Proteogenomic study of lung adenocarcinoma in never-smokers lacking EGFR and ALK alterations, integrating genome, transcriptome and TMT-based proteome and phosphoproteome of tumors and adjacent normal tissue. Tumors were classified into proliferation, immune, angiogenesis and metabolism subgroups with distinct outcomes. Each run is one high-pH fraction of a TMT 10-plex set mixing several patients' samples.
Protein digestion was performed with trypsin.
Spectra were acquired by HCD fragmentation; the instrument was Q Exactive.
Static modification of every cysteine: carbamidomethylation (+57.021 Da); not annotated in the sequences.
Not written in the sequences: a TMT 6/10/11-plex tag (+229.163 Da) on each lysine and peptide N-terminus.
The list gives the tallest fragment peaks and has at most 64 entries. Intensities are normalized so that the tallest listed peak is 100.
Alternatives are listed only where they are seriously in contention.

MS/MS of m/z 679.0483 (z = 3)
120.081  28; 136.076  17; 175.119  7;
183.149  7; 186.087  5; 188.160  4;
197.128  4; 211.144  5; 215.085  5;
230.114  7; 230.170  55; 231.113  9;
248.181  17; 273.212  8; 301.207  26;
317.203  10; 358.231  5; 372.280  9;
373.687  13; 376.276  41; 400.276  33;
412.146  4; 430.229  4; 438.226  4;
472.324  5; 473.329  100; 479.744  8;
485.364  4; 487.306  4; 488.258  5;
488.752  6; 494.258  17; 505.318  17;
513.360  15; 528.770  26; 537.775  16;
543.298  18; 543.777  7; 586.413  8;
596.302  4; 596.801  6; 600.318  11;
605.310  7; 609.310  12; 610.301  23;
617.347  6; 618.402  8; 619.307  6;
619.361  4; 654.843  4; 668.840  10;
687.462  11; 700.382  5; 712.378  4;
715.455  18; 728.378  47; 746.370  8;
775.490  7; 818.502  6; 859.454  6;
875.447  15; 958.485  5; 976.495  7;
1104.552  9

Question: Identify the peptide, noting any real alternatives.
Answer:
1. SPEGQFTQLMTLPK | 99%

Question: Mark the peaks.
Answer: 120.081 Imm-F, 230.170 cleaved tag, 317.203 b1+, 376.276 y1+, 473.329 y2+, 543.298 b3+, 586.413 y3+, 600.318 b4+, 687.462 y4+, 700.382 a5+, 728.378 b5+, 818.502 y5+, 875.447 b6+, 958.485 b7-H2O+, 976.495 b7+, 1104.552 b8+